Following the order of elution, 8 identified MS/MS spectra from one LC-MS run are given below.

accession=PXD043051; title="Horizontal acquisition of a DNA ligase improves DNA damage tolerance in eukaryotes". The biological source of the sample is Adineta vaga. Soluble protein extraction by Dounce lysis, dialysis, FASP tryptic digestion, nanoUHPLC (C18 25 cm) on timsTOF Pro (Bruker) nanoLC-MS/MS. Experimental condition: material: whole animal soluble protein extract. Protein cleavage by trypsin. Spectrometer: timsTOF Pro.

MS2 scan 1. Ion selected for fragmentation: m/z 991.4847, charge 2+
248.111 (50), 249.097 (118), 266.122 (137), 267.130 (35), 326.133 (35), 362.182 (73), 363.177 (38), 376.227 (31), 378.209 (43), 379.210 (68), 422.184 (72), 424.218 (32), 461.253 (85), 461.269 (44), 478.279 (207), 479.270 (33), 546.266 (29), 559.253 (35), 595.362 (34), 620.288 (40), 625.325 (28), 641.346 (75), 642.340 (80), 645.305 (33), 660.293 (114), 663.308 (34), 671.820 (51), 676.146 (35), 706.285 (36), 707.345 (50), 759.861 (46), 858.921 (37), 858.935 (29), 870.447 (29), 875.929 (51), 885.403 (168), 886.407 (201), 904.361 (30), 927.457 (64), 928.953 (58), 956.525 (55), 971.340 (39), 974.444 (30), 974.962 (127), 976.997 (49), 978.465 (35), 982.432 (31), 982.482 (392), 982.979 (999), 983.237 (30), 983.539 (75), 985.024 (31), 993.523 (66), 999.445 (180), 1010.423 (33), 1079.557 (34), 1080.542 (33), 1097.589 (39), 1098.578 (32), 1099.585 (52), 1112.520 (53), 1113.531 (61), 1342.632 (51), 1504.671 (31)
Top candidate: QHIVYTQLNPQTHSC[+57.0215]R (prob. 99%)
Modified residues: carbamidomethylation on C15; Formula: C84H132N28O26S; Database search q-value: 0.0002
Marked peaks:
422.18: y3+
660.29: y5+
885.40: y7+
999.45: y8+
1112.52: y9+
1504.67: y12+
858.94: y14++
927.46: y15++
266.12: b2+
379.21: b3+
478.28: b4+
641.35: b5+
870.45: b7+
983.54: b8+
1097.59: b9+
982.43: y8-NH3+
248.11: b2-H2O+
249.10: b2-NH3+
362.18: b3-NH3+
461.25: b4-NH3+
1079.56: b9-H2O+
1080.54: b9-NH3+
982.48: precursor-H2O++
982.98: precursor-NH3++
376.23: int. IVY
1113.53: y9+ M+1

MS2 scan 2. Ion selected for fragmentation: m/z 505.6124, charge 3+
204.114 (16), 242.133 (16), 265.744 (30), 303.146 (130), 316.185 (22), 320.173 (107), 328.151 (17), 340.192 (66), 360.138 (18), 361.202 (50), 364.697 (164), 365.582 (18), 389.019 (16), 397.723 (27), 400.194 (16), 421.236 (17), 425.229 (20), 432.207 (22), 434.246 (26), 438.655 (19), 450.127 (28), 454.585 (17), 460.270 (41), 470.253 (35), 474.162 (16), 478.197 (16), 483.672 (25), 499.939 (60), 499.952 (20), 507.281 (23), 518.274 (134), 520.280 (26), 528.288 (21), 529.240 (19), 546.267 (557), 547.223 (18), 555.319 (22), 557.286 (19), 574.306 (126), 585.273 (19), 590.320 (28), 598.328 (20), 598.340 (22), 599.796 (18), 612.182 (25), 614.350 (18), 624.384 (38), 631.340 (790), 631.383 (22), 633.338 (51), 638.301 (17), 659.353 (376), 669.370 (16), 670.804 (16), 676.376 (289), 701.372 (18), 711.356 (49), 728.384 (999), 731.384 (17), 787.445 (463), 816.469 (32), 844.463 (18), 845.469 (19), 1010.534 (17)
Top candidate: YRPELKPGNVWR (prob. 99%)
Modified residues: none; Formula: C70H107N21O17; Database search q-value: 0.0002
Marked peaks:
361.20: y2+
460.27: y3+
574.31: y4+
631.34: y5+
728.38: y6+
364.70: y6++
598.33: y10++
676.38: y11++
320.17: b2+
546.27: b4+
659.35: b5+
787.45: b6+
528.29: b9++
557.29: y4-NH3+
711.36: y6-NH3+
303.15: b2-NH3+
400.19: b3-NH3+
529.24: b4-NH3+
434.25: b7-NH3++
518.27: a4+
499.94: precursor-NH3+++

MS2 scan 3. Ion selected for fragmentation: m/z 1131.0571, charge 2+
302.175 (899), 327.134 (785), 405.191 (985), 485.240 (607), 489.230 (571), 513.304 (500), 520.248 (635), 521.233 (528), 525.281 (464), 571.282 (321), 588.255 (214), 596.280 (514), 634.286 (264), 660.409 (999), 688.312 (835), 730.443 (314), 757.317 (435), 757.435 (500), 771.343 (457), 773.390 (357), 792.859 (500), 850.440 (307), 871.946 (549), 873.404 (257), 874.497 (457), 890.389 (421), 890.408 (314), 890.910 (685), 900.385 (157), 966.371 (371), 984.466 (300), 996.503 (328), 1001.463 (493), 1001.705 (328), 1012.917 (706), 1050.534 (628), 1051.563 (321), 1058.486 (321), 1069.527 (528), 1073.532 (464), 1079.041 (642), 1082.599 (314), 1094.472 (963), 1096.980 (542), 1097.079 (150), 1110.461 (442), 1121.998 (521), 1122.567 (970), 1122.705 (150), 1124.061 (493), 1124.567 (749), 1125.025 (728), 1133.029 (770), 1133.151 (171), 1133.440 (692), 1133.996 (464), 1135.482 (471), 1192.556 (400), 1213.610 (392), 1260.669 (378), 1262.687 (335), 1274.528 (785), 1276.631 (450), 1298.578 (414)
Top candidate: IYQDNHETDSALGSALQIASK (prob. 90%)
Modified residues: none; Formula: C96H153N27O36; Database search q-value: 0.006
Marked peaks:
730.44: y7+
874.50: y9+
1260.67: y13+
520.25: b4+
634.29: b5+
771.34: b6+
900.39: b7+
1274.53: b11+
984.47: y19-NH3++
792.86: b15-H2O++

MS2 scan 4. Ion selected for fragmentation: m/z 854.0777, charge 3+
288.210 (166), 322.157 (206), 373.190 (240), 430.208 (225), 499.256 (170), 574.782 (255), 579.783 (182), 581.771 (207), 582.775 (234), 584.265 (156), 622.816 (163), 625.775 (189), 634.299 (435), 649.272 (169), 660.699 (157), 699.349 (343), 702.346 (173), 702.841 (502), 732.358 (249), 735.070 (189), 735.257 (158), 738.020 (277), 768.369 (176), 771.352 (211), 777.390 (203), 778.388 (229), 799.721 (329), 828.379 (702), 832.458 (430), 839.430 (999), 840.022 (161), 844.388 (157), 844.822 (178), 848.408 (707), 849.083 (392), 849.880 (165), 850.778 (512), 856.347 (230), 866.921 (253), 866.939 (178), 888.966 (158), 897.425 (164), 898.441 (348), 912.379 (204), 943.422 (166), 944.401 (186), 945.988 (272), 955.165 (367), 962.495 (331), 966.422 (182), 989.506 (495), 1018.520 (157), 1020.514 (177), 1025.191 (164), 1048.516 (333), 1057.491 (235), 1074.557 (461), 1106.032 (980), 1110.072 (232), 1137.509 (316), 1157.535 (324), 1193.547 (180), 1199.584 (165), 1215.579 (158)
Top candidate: YWDADKFLHVQTLDGHC[+57.0215]GEIR (prob. 90%)
Modified residues: carbamidomethylation on C17; Formula: C114H166N32O34S; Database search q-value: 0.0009
Marked peaks:
634.30: y5+
771.35: y6+
828.38: y7+
1157.54: y10+
1048.52: y18++
699.35: y18+++
1106.03: y19++
799.72: y20+++
702.35: b11++
866.92: b14++
1193.55: b20++
322.16: a2+
848.41: precursor-NH3+++

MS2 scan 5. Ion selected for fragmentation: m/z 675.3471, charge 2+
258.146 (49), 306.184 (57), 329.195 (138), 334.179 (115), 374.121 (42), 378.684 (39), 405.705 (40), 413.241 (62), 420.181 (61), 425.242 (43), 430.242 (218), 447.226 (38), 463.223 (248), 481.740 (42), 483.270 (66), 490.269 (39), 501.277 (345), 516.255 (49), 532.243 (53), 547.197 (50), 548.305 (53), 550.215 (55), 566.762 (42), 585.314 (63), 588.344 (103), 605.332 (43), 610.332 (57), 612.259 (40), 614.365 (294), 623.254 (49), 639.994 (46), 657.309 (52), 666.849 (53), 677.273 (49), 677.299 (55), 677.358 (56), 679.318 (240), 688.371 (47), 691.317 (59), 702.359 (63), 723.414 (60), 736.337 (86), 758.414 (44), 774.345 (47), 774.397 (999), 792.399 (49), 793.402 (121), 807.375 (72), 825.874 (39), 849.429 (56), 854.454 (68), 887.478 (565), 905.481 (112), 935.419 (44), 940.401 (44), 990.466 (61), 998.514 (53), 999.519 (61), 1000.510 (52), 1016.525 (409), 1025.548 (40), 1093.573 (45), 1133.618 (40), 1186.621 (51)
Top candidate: YGLEIC[+57.0215]IATPGR (prob. 99%)
Modified residues: carbamidomethylation on C6; Formula: C59H96N16O18S; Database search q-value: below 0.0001
Marked peaks:
329.20: y3+
430.24: y4+
501.28: y5+
614.37: y6+
774.40: y7+
887.48: y8+
1016.53: y9+
1186.62: y11+
334.18: b3+
463.22: b4+
736.34: b6+
849.43: b7+
483.27: y5-H2O+
998.51: y9-H2O+
585.31: y11-NH3++
306.18: a3+
666.85: precursor-NH3++
413.24: int. GLEI
516.26: int. LEIC[+57.0215]
999.52: y9-H2O+ M+1

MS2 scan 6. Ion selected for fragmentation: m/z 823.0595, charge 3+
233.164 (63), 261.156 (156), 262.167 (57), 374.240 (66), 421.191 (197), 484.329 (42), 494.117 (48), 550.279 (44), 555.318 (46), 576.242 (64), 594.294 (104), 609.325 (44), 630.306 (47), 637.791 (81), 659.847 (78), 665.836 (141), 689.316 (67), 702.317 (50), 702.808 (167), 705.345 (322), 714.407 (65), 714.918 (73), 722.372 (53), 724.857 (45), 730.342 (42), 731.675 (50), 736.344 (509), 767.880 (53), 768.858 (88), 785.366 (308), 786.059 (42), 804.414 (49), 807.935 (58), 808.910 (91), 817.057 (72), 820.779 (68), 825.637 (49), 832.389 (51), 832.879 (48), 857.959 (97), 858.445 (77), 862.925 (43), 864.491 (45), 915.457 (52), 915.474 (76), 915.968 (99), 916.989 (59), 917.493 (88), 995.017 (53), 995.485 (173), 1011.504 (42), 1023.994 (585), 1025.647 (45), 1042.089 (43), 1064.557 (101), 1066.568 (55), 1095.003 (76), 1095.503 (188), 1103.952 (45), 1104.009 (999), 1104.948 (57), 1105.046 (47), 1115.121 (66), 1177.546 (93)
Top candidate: LFC[+57.0215]GC[+57.0215]DTGLLHEFLVSEDLNK (prob. 99%)
Modified residues: carbamidomethylation on C3 and carbamidomethylation on C5; Formula: C108H167N27O35S2; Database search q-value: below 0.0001
Marked peaks:
374.24: y3+
705.35: y6+
804.41: y7+
917.49: y8+
1064.56: y9+
665.84: y11++
722.37: y12++
857.96: y15++
915.47: y16++
995.49: y17++
1023.99: y18++
736.34: y19+++
1177.55: y20++
785.37: y20+++
261.16: b2+
421.19: b3+
637.79: b11++
702.32: b12++
832.39: b14++
1104.01: b19++
1095.50: y19-NH3++
1095.00: b19-H2O++
233.16: a2+
817.06: precursor-H2O+++
915.97: y16++ M+1

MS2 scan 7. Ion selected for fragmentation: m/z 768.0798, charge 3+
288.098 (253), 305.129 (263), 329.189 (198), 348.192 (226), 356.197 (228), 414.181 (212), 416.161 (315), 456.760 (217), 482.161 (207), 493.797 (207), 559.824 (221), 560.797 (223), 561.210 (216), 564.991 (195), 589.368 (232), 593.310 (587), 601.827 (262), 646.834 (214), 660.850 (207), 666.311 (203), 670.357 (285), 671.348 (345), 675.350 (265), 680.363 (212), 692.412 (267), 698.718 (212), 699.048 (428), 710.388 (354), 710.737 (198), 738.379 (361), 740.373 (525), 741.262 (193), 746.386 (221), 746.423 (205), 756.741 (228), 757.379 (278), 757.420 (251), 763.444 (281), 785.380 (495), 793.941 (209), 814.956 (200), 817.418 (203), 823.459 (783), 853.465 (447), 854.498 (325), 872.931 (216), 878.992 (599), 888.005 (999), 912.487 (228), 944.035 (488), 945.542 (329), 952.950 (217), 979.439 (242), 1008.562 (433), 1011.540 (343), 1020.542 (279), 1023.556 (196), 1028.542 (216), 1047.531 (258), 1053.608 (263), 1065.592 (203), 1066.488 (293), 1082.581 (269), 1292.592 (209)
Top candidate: [+42.0106]-MNQLQVLLHTALIDSGHIEK (prob. 90%)
Modified residues: acetylation on the N-terminus; Formula: C101H168N28O31S; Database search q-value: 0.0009
Marked peaks:
670.36: y6+
785.38: y7+
1011.54: y9+
1082.58: y10+
660.85: y12++
823.46: y15++
944.04: y17++
710.39: y19+++
288.10: b2+
416.16: b3+
814.96: y15-NH3++
878.99: y16-NH3++
601.83: b10-H2O++

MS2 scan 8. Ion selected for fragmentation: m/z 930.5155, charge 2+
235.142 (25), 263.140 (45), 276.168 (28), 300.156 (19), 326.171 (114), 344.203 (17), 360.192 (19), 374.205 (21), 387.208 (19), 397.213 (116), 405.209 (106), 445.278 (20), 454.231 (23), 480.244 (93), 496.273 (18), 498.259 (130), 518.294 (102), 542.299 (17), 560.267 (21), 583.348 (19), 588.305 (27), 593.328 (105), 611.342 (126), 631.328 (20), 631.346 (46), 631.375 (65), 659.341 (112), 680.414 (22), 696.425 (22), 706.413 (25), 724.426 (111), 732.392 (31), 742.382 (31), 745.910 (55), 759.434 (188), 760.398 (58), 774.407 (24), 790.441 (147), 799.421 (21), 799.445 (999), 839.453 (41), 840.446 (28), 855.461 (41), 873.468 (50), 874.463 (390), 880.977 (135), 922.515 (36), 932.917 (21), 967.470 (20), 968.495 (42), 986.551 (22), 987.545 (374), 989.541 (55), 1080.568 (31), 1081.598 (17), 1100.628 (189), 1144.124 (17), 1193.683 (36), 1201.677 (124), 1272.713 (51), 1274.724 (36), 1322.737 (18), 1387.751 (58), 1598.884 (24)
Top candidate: VYPLDATLIDQLLETR (prob. 99%)
Modified residues: none; Formula: C84H138N20O27; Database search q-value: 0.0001
Marked peaks:
276.17: y2+
405.21: y3+
518.29: y4+
631.38: y5+
759.43: y6+
874.46: y7+
987.55: y8+
1100.63: y9+
1201.68: y10+
1272.71: y11+
1387.75: y12+
799.45: y14++
880.98: y15++
263.14: b2+
360.19: b3+
588.31: b5+
659.34: b6+
760.40: b7+
873.47: b8+
986.55: b9+
542.30: y9-NH3++
790.44: y14-H2O++
742.38: b7-H2O+
855.46: b8-H2O+
235.14: a2+
631.35: a6+
732.39: a7+
300.16: int. LDA
326.17: int. PLD
374.21: int. YPL
498.26: int. PLDAT
611.34: int. PLDATL